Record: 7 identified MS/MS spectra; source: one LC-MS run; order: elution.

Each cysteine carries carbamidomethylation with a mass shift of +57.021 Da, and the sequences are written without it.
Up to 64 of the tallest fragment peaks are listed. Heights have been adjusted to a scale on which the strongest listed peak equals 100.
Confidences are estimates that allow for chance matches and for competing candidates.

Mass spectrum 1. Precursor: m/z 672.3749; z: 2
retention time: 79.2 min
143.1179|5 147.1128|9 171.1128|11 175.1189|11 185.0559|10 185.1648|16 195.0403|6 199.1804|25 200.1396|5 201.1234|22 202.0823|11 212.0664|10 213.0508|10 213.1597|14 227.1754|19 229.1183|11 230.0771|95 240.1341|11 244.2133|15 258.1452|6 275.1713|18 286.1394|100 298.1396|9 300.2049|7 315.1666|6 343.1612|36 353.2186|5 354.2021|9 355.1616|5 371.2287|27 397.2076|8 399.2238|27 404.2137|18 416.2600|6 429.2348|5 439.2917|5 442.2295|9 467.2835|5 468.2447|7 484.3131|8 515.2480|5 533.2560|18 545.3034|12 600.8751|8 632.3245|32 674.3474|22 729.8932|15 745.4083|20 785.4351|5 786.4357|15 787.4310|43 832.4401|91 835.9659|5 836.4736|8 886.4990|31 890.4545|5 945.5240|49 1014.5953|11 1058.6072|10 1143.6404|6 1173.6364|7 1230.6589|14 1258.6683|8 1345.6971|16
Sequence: LGDLLSIVEEGAK
Estimated probability: 99%
Ions assigned:
| m/z | ion |
|---|---|
| 143.1179 | a2 |
| 147.1128 | y1 |
| 171.1128 | b2 |
| 185.1648 | int IV-CO |
| 199.1804 | int LL-CO |
| 200.1396 | y2-H2O |
| 201.1234 | y2-NH3 |
| 213.1597 | int IV |
| 227.1754 | int LL |
| 229.1183 | int DL |
| 258.1452 | a3 |
| 275.1713 | y3 |
| 286.1394 | b3 |
| 371.2287 | a4 |
| 399.2238 | b4 |
| 404.2137 | y4 |
| 429.2348 | int DLLS |
| 515.2480 | y5-H2O |
| 533.2560 | y5 |
| 632.3245 | y6 |
| 745.4083 | y7 |
| 832.4401 | y8 |
| 945.5240 | y9 |
| 1058.6072 | y10 |
| 1173.6364 | y11 |
| 1230.6589 | y12 |
Probably co-isolated: DNLVILSDEKVLEELQR (3+), giving y1 175.1189, b2 230.0771, b3 343.1612, y3 416.2600, b4 442.2295, y4 545.3034, y5 674.3474, y6 787.4310, y7 886.4990, y8 1014.5953, y9 1143.6404, y10 1258.6683, y11 1345.6971

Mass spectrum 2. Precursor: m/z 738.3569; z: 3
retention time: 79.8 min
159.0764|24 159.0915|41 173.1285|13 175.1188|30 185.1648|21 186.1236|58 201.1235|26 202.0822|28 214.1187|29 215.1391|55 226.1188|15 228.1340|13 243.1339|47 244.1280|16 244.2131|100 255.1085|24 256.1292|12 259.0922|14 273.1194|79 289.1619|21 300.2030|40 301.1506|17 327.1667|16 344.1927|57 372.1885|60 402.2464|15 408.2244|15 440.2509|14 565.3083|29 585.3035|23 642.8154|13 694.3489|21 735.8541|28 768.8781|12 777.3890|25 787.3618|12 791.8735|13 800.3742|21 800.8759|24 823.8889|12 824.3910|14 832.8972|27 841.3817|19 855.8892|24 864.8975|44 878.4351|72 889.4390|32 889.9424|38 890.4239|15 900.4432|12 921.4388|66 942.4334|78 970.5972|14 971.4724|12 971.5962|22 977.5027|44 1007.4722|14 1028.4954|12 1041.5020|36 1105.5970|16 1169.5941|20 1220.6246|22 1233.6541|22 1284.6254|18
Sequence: ASNVIEEWDKVTM[Oxidation]EYINR
Estimated probability: 99%
Ions assigned:
| m/z | ion |
|---|---|
| 159.0764 | b2 |
| 159.0915 | imm(W) |
| 173.1285 | int VT-CO |
| 175.1188 | y1 |
| 186.1236 | int NV-CO |
| 201.1235 | int VT |
| 202.0822 | int SN |
| 214.1187 | int NV |
| 215.1391 | int IE-CO |
| 228.1340 | int IN |
| 243.1339 | int IE |
| 244.1280 | int DK |
| 255.1085 | b3-H2O |
| 259.0922 | int EE |
| 273.1194 | b3 |
| 289.1619 | y2 |
| 301.1506 | int SNV |
| 344.1927 | a4 |
| 372.1885 | b4 |
| 402.2464 | y3 |
| 565.3083 | y4 |
| 585.3035 | y9²⁺ |
| 642.8154 | y10²⁺ |
| 694.3489 | y5 |
| 735.8541 | y11²⁺ |
| 777.3890 | y6-CH4SO |
| 800.3742 | y12²⁺ |
| 800.8759 | y12²⁺ iso1 |
| 832.8972 | y13-CH4SO²⁺ |
| 841.3817 | y6 |
| 855.8892 | y13-H2O²⁺ |
| 864.8975 | y13²⁺ |
| 878.4351 | y7-CH4SO |
| 889.4390 | y14-CH4SO²⁺ |
| 889.9424 | y14-CH4SO²⁺ iso1 |
| 921.4388 | y14²⁺ |
| 942.4334 | y7 |
| 977.5027 | y8-CH4SO |
| 1041.5020 | y8 |
| 1105.5970 | y9-CH4SO |
| 1169.5941 | y9 |
| 1220.6246 | y10-CH4SO |
| 1284.6254 | y10 |

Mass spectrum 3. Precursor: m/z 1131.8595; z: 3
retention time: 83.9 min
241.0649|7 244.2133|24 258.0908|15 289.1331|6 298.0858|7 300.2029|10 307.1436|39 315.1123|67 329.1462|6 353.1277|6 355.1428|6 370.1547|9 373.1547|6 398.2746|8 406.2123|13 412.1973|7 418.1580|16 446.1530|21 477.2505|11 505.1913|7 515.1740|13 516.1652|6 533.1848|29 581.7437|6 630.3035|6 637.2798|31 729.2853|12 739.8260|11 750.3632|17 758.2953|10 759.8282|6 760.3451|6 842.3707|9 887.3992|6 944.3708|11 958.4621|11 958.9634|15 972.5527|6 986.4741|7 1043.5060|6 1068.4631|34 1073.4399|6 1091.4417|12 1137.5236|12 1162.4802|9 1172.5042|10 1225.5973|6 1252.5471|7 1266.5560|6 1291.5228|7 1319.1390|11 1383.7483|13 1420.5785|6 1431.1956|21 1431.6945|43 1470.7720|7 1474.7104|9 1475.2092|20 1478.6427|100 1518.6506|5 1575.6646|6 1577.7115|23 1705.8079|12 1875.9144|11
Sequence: CPGMSPQWFAEQVGIKVPEDCNIICAVCK
Estimated probability: 99%
Ions assigned:
| m/z | ion |
|---|---|
| 258.0908 | b2 |
| 289.1331 | y2-H2O |
| 307.1436 | y2 |
| 315.1123 | b3 |
| 329.1462 | int AEQ |
| 373.1547 | int PGMS |
| 398.2746 | int VGIK |
| 406.2123 | y3 |
| 412.1973 | int PQW |
| 418.1580 | a4 |
| 446.1530 | b4 |
| 477.2505 | y4 |
| 505.1913 | a5 |
| 515.1740 | b5-H2O |
| 533.1848 | b5 |
| 630.3035 | int PQWFA |
| 637.2798 | y5 |
| 729.2853 | int PEDCNI |
| 739.8260 | y12²⁺ |
| 750.3632 | y6 |
| 758.2953 | b7 |
| 944.3708 | b8 |
| 958.4621 | b17²⁺ |
| 958.9634 | b17²⁺ iso1 |
| 1043.5060 | y18-NH3²⁺ |
| 1073.4399 | b9-H2O |
| 1091.4417 | b9 |
| 1137.5236 | y9 |
| 1162.4802 | b10 |
| 1225.5973 | y21²⁺ |
| 1252.5471 | y10 |
| 1291.5228 | b11 |
| 1431.1956 | y24²⁺ |
| 1431.6945 | y24²⁺ iso1 |
| 1474.7104 | y25²⁺ |
| 1475.2092 | y25²⁺ iso1 |
| 1478.6427 | y12 |
| 1518.6506 | b13 |
| 1575.6646 | b14 |
| 1577.7115 | y13 |
| 1705.8079 | y14 |
| 1875.9144 | y16 |

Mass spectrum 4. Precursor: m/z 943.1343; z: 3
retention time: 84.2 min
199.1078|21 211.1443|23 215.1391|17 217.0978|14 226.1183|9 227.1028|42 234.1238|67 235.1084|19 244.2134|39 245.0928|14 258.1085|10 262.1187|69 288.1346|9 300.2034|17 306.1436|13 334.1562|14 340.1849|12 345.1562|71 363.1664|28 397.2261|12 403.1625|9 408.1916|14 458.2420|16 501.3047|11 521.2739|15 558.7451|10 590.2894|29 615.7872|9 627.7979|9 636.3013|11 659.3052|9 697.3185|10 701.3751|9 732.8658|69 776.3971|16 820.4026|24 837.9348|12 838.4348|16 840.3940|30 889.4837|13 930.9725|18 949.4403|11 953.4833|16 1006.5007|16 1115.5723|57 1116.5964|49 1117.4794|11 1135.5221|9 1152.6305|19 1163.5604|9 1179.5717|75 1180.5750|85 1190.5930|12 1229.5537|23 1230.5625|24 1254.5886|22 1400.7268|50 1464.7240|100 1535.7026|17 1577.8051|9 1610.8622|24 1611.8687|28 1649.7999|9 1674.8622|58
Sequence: NFTLADGTFWPIPITM[Oxidation]SVSEEEAKK
Estimated probability: 90%
Ions assigned:
| m/z | ion |
|---|---|
| 234.1238 | a2 |
| 245.0928 | b2-NH3 |
| 262.1187 | b2 |
| 288.1346 | int GTF-H2O |
| 306.1436 | int GTF |
| 345.1562 | b3-H2O |
| 363.1664 | b3 |
| 397.2261 | int WPI |
| 458.2420 | b4-H2O |
| 627.7979 | y11²⁺ |
| 732.8658 | y13²⁺ |
| 820.4026 | y7 |
| 837.9348 | y15²⁺ |
| 838.4348 | y15²⁺ iso1 |
| 930.9725 | y16²⁺ |
| 949.4403 | b9-H2O |
| 1006.5007 | y9 |
| 1135.5221 | b10-H2O |
| 1190.5930 | y11-CH4SO |
| 1254.5886 | y11 |
| 1400.7268 | y13-CH4SO |
| 1464.7240 | y13 |
| 1577.8051 | y14 |
| 1610.8622 | y15-CH4SO |
| 1611.8687 | y15-CH4SO iso1 |
| 1674.8622 | b15 |
Probably co-isolated: DKSGNLDEQEIYAALPELGFDLNM[Oxidation]K (3+), giving y3 408.1916, y4 521.2739, y5 636.3013, y7 840.3940, y10 1179.5717

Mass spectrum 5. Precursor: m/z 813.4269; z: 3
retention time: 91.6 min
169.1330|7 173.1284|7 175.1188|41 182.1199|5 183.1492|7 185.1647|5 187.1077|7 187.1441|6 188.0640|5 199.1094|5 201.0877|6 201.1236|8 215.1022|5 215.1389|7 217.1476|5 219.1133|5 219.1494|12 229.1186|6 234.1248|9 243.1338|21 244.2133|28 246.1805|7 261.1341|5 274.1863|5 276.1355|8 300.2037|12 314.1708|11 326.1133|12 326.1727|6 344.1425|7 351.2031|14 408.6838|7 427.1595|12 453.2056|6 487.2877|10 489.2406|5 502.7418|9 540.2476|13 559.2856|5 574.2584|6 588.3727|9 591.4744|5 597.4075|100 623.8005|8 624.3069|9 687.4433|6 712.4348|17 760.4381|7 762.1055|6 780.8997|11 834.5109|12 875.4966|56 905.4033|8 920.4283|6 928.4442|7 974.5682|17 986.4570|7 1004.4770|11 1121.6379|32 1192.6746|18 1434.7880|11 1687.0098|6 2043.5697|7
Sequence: ENKDSLM[Oxidation]AVLEAFVYDPLIVR
Estimated probability: 99%
Ions assigned:
| m/z | ion |
|---|---|
| 173.1284 | int SL-CO |
| 175.1188 | y1 |
| 201.0877 | int EA |
| 201.1236 | int SL |
| 215.1389 | int LE-CO |
| 219.1133 | int AF |
| 243.1338 | int LE |
| 274.1863 | y2 |
| 314.1708 | int LEA |
| 326.1727 | int DPL |
| 408.6838 | b7-H2O²⁺ |
| 453.2056 | b8²⁺ |
| 502.7418 | b9²⁺ |
| 559.2856 | b10²⁺ |
| 597.4075 | y5 |
| 623.8005 | b11²⁺ |
| 624.3069 | b11²⁺ iso1 |
| 712.4348 | y6 |
| 875.4966 | y7 |
| 905.4033 | b8 |
| 974.5682 | y8 |
| 986.4570 | b9-H2O |
| 1004.4770 | b9 |
| 1121.6379 | y9 |
| 1192.6746 | y10 |
| 1434.7880 | y12 |

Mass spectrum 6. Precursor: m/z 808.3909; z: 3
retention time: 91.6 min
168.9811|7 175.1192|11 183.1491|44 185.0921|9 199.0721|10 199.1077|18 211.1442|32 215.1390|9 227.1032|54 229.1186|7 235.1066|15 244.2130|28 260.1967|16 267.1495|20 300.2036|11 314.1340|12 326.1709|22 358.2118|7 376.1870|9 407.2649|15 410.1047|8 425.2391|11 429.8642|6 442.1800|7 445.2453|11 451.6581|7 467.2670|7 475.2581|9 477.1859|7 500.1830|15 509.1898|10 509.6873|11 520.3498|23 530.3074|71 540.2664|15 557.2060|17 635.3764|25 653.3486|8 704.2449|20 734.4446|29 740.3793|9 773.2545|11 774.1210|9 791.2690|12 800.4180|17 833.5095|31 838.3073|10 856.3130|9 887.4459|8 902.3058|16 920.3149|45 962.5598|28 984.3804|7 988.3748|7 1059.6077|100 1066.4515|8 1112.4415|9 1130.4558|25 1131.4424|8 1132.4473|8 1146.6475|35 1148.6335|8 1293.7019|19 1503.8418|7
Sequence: FFM[Oxidation]DM[Oxidation]SEPLFSPEVVDLFIK
Estimated probability: 99%
Ions assigned:
| m/z | ion |
|---|---|
| 183.1491 | int PL-CO |
| 185.0921 | int SP |
| 199.1077 | int EP-CO |
| 211.1442 | int PL |
| 227.1032 | int EP |
| 229.1186 | int EV |
| 235.1066 | int FS |
| 260.1967 | y2 |
| 267.1495 | a2 |
| 314.1340 | int SEP |
| 326.1709 | int PEV |
| 358.2118 | int PLF |
| 376.1870 | int DLF |
| 407.2649 | y3 |
| 410.1047 | int M[Oxidation]DM[Oxidation] |
| 425.2391 | int PEVV |
| 442.1800 | b3 |
| 445.2453 | int PLFS |
| 475.2581 | int VDLF |
| 520.3498 | y4 |
| 530.3074 | y9²⁺ |
| 540.2664 | int PEVVD |
| 557.2060 | b4 |
| 635.3764 | y5 |
| 653.3486 | int PEVVDL |
| 704.2449 | b5 |
| 734.4446 | y6 |
| 773.2545 | b6-H2O |
| 791.2690 | b6 |
| 833.5095 | y7 |
| 856.3130 | b7-CH4SO |
| 902.3058 | b7-H2O |
| 920.3149 | b7 |
| 962.5598 | y8 |
| 1059.6077 | y9 |
| 1066.4515 | b9-CH4SO |
| 1112.4415 | b9-H2O |
| 1130.4558 | b9 |
| 1146.6475 | y10 |
| 1293.7019 | y11 |
| 1503.8418 | y13 |

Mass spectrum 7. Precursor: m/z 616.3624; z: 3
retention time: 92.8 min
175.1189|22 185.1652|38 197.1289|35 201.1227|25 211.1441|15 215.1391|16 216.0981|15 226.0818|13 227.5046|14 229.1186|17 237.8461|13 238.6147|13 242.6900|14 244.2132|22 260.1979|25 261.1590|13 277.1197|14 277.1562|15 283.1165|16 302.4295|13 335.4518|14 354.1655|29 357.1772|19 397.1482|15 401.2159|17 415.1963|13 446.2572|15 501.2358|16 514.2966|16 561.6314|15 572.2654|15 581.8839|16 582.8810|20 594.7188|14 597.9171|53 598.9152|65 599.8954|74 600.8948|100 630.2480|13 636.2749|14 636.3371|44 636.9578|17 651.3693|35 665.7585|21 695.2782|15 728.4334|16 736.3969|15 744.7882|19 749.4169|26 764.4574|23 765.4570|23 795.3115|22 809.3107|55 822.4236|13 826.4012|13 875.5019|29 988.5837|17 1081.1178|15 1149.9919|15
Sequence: LVSSPLYVLFLTLPER
Estimated probability: 90%
Ions assigned:
| m/z | ion |
|---|---|
| 175.1189 | y1 |
| 185.1652 | a2 |
| 401.2159 | y3 |
| 514.2966 | y4 |
| 728.4334 | y6 |
| 875.5019 | y7 |
| 988.5837 | y8 |

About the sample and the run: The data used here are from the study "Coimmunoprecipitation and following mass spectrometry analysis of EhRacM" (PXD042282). Source species: Entamoeba histolytica HM-1:IMSS. The study asks which proteins bind the Rho small GTPase EhRacM, a negative regulator of macropinocytosis in Entamoeba histolytica. HA-tagged EhRacM and an empty HA vector (mock) were expressed in trophozoites, crosslinked, and immunoprecipitated with anti-HA. Three independent co-IP pairs were analysed by shotgun proteomics. Recorded for this sample: strain: HM-1:IMSS; material: trophozoites; genotype: empty vector (pEhEx-HA mock); treatment: DSP crosslinking; medium: BIS medium; extract: anti-HA co-immunoprecipitation eluate. Proteins were subjected to digestion with trypsin. Source instrument: Orbitrap Fusion Lumos.